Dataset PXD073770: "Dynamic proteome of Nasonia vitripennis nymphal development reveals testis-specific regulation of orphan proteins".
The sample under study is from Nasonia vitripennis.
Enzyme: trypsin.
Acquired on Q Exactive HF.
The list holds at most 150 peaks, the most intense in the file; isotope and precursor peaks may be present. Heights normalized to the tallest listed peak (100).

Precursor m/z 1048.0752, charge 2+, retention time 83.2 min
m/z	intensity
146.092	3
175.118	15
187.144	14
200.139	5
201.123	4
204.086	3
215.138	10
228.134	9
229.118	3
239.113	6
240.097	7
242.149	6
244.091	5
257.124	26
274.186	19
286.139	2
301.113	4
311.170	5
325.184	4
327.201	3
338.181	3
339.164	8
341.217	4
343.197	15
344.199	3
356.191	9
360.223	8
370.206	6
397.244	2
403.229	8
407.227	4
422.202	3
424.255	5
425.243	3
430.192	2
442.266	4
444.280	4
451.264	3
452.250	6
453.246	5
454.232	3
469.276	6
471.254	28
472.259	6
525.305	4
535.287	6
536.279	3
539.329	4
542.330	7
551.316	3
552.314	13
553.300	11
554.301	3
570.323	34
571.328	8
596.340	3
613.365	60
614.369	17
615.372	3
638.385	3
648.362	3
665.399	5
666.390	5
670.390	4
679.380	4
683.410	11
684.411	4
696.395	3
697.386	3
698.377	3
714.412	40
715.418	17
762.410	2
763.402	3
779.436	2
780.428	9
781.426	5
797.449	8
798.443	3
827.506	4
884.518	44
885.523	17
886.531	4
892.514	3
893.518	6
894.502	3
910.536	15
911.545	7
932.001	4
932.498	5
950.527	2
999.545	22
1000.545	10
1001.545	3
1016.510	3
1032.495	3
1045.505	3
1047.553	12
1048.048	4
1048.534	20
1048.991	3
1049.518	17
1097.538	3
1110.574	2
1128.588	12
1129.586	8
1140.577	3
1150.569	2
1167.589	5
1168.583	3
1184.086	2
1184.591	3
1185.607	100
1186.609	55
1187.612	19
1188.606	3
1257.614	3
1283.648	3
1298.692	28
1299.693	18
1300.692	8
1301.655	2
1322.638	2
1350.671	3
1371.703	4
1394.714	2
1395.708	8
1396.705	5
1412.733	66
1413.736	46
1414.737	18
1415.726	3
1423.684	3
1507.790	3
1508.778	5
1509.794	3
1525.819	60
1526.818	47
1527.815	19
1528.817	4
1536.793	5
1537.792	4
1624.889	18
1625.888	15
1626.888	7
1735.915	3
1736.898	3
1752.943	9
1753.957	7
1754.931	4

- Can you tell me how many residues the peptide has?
  Residues: 19.

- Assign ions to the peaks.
  - 175.118: y1
- 274.186: y2
- 403.229: y3
- 613.365: y5
- 714.412: y6
- 884.518: y8
- 999.545: y9
- 1128.588: y10
- 1185.607: y11
- 1298.692: y12
- 1412.733: y13
- 1525.819: y14
- 1624.889: y15
- 1752.943: y16
- 215.138: b2
- 343.197: b3
- 471.254: b4
- 570.323: b5
- 683.410: b6
- 797.449: b7
- 910.536: b8
- 596.340: y5-17
- 696.395: y6-18
- 697.386: y6-17
- 1110.574: y10-18
- 1167.589: y11-18
- 1394.714: y13-18
- 1395.708: y13-17
- 1508.778: y14-17
- 1735.915: y16-17
- 932.001: y17-18^2+
- 932.498: y17-17^2+
- 325.184: b3-18
- 453.246: b4-18
- 454.232: b4-17
- 552.314: b5-18
- 553.300: b5-17
- 665.399: b6-18
- 779.436: b7-18
- 780.428: b7-17
- 950.527: b9-17
- 187.144: a2
- 542.330: a5
- 200.139: QV-28 internal
- 201.123: EV-28 internal
- 228.134: QV internal
- 229.118: EV internal
- 242.149: LQ internal
- 257.124: QQ internal
- 286.139: DGI internal
- 327.201: VIN internal
- 341.217: QVI internal
- 356.191: QQV internal
- 370.206: LQQ internal
- 469.276: LQQV internal
- 344.199: b3 isotope
- 472.259: b4 isotope
- 554.301: b5-17 isotope
- 571.328: b5 isotope
- 614.369: y5 isotope
- 615.372: y5 2nd isotope
- 684.411: b6 isotope
- 715.418: y6 isotope
- 781.426: b7-17 isotope
- 885.523: y8 isotope
- 886.531: y8 2nd isotope
- 911.545: b8 isotope
- 1000.545: y9 isotope
- 1001.545: y9 2nd isotope
- 1129.586: y10 isotope
- 1168.583: y11-18 isotope
- 1186.609: y11 isotope
- 1187.612: y11 2nd isotope
- 1188.606: y11 3rd isotope
- 1299.693: y12 isotope
- 1300.692: y12 2nd isotope
- 1396.705: y13-17 isotope
- 1413.736: y13 isotope
- 1414.737: y13 2nd isotope
- 1526.818: y14 isotope
- 1527.815: y14 2nd isotope
- 1528.817: y14 3rd isotope
- 1625.888: y15 isotope
- 1626.888: y15 2nd isotope
- 1753.957: y16 isotope

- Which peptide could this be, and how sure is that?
  TLQQVINLGEDGITPLEVR (99%)

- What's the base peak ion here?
  That peak, m/z 1185.607, is y11: the last 11 residues (GEDGITPLEVR), charge 1+.